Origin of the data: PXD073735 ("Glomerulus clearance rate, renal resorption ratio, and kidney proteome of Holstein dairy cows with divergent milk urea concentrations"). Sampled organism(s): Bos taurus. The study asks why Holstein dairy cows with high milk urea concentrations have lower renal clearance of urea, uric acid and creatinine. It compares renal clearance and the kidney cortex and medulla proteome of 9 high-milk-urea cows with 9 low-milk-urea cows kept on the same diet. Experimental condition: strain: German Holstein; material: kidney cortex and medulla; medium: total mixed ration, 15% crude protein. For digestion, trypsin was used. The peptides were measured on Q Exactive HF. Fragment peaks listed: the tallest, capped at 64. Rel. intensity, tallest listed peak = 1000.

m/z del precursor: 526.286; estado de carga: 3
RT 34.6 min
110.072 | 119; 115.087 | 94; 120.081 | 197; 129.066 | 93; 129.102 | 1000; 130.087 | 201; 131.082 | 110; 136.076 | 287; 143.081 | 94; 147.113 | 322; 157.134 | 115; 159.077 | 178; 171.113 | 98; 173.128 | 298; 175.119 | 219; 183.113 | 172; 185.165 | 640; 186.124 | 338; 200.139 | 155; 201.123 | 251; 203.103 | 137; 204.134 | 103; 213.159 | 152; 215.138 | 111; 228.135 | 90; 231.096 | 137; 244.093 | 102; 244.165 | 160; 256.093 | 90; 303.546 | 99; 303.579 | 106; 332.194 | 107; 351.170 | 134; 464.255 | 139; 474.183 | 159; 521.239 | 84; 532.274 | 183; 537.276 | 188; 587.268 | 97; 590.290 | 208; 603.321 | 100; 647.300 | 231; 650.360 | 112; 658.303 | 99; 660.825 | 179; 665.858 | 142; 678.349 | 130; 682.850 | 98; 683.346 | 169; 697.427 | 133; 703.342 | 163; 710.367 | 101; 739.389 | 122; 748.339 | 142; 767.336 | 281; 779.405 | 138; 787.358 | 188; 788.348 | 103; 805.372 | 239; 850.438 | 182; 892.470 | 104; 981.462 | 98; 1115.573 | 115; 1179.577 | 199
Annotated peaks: 147.113 -> y1, 204.134 -> y2, 351.170 -> y3, 464.255 -> y4, 767.336 -> y6, 981.462 -> y8, 1179.577 -> y10, 590.290 -> y10^2+, 682.850 -> y12^2+, 739.389 -> y13^2+, 213.159 -> b2, 697.427 -> b7, 129.102 -> y1-H2O, 130.087 -> y1-NH3, 186.124 -> y2-H2O, 703.342 -> y6-CH4SO, 1115.573 -> y10-CH4SO, 678.349 -> b12-H2O^2+, 185.165 -> a2
Plausible peptides:
1. VLGKPTTLC(pam)EIM(ox)GK: 0.99
Modified residues: propionamide on C9 and oxidation on M12
Elemental formula: C68H121N17O21S2
Calculated monoisotopic mass: 1575.8364 Da
Backbone bonds with an ion: 10 of 13
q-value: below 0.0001
Protein match: UDP-glucuronosyltransferase (MGC152010, A0A3Q1MKS1)
Taxon: Bos taurus
Residues whose order the peaks leave open: G3-K4, P5-T6, C9-E10
Likely co-fragmented peptide: TEQDLALGTDAEGQK [z=3] - 231.096 -> b2, 332.194 -> y3, 474.183 -> b4, 532.274 -> y5, 587.268 -> b5, 647.300 -> y6, 658.303 -> b6, 805.372 -> y8